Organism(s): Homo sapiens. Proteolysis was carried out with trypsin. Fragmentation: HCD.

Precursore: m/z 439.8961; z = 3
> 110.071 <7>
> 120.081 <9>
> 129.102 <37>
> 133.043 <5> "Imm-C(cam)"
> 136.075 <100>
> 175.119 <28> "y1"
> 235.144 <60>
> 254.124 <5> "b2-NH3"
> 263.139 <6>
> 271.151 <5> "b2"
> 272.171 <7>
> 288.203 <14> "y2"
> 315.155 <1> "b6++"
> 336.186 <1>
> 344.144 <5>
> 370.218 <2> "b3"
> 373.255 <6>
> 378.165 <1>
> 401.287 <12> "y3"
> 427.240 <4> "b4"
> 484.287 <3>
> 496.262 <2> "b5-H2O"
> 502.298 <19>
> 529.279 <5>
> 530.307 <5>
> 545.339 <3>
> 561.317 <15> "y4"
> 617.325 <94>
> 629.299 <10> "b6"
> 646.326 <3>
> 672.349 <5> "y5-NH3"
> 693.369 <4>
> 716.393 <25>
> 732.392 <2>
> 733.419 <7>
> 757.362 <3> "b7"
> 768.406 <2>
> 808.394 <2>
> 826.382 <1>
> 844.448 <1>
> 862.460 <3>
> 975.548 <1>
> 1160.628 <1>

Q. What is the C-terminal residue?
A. R, arginine.

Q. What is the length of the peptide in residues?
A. The peptide is 11 residues long.

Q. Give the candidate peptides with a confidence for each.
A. NRVGSDQC(+57.02)LLR
Confidence: near certain
Runners-up: nothing close

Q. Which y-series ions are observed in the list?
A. y1, y2, y3 and y4.